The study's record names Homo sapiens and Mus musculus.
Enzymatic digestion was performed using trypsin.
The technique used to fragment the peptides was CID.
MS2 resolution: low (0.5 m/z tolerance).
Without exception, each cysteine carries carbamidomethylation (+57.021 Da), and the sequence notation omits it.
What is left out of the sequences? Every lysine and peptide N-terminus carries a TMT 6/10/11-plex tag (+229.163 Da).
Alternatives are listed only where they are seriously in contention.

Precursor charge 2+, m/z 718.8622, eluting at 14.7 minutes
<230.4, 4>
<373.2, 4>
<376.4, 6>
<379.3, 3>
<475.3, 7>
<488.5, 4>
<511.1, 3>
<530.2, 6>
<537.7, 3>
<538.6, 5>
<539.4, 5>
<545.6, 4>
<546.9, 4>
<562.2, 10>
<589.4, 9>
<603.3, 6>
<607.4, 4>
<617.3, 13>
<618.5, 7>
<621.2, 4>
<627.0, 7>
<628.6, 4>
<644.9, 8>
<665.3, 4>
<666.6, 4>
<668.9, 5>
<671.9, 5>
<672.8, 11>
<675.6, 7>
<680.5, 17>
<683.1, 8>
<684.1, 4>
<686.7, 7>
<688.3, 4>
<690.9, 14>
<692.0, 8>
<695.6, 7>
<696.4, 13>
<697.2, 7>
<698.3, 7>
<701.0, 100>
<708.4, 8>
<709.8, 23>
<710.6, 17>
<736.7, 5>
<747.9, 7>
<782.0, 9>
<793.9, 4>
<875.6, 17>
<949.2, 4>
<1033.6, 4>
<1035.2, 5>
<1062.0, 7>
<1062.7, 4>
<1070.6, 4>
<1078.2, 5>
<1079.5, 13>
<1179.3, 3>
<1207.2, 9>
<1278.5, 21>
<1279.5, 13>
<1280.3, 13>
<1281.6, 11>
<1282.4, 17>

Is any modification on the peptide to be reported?
No, none to report.

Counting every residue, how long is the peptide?
Its length is 8 residues.

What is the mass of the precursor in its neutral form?
The expression (m/z − 1.00728) × 2 evaluates to 1435.710 Da.

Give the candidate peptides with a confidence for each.
EEEEEGEK [0.95]

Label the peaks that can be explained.
376.4 (y1), 562.2 (y3), 475.3 (y6^2), 617.3 (b3), 589.4 (a3), 709.8 (precursor-H2O^2)